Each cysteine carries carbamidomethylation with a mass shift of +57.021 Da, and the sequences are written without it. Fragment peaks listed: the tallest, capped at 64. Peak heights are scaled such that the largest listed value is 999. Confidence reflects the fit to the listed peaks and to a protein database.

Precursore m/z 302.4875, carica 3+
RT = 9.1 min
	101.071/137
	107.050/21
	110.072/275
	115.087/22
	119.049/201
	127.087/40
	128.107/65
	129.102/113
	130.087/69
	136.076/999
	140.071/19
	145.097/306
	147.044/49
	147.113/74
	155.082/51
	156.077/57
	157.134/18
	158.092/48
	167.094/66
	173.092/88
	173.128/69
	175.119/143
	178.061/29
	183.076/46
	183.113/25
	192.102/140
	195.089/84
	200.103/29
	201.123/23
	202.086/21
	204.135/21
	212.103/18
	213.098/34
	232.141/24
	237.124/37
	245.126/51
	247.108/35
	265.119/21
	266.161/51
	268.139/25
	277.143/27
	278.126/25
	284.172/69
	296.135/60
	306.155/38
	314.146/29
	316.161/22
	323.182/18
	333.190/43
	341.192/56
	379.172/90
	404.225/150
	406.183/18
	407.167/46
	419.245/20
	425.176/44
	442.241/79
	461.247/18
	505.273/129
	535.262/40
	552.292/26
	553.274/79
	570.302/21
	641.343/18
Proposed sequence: YTAQTGHK
Probability correct: 99%
Competing matches: n/a
PTMs: none
Molecular formula: C39H60N12O13
Share of listed intensity explained: 48%
Bond coverage: 6 of 7
Neutral mass: 904.441 Da
Order not shown by the fragments: Y1-T2
Assigned peaks:
y1: 147.113
y2: 284.172
y3: 341.192
y4: 442.241
y5: 570.302
y6: 641.343
b2: 265.119
y1-H2O: 129.102
y1-NH3: 130.087
y2-H2O: 266.161
y3-H2O: 323.182
y5-H2O: 552.292
y5-NH3: 553.274
y5-NH3²⁺: 277.143
b2-H2O: 247.108
a2: 237.124
internal TGH-H2O: 278.126
internal TGH: 296.135
imm. Q: 101.071
imm. H: 110.072
imm. Y: 136.076

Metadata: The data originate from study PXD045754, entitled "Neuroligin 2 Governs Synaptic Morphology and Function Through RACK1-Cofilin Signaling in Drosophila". The origin of the sample is Drosophila melanogaster. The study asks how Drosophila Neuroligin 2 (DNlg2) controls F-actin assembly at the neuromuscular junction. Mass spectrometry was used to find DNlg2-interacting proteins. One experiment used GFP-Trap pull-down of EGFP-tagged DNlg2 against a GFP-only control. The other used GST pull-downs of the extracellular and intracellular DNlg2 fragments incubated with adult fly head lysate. Experimental condition: extract: affinity pull-down. Proteins were subjected to digestion with trypsin. These are HCD spectra acquired on Q Exactive.